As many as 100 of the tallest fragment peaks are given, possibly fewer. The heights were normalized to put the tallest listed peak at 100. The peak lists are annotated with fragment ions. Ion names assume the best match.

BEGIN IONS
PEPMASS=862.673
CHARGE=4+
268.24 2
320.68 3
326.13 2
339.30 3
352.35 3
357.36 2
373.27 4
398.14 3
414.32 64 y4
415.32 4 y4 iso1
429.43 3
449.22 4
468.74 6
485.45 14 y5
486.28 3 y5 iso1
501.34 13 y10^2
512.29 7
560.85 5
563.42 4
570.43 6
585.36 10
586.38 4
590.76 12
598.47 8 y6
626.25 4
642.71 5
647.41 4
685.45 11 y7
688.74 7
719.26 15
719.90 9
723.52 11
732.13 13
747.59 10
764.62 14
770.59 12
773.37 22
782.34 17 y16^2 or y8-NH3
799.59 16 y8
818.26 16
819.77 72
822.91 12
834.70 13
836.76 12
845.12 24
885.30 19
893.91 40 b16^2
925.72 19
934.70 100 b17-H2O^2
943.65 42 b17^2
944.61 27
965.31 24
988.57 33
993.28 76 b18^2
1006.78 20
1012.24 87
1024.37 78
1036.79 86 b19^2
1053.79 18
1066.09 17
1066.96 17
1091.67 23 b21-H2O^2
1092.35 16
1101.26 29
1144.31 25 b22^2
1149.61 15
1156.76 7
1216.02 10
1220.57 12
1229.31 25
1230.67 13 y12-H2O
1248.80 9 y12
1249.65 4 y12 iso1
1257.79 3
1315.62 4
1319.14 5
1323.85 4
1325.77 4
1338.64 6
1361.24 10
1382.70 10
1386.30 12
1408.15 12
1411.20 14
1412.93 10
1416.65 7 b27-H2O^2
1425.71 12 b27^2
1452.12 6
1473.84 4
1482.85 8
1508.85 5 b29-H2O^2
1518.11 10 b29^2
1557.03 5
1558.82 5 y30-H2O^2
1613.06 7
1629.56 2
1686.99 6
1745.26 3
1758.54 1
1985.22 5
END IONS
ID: TIVFNTNHQELDGSETVVSGASC(cam)TTNSLAPVAK
Conf.: strong, 90%
PTMs: carbamidomethylation on C23
Molecular formula: C145H235N41O54S
Share of listed intensity explained: 38%
Bond coverage: 12 of 32
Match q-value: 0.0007
Neutral mass: 3446.663 Da
Order not fixed by the main ion series: T1-T16, G20-A21, P30-K33

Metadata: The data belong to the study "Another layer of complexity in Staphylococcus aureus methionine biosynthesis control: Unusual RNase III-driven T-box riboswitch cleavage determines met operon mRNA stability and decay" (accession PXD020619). The sample material stems from Staphylococcus aureus subsp. aureus str. Newman. Recorded for this sample: strain: Newman; material: cells; medium: chemically defined medium without methionine; treatment: methionine addition after methionine deprivation; dose: 10 mM methionine. Digested with trypsin. The fragment scans are low resolution (about ±0.5 m/z).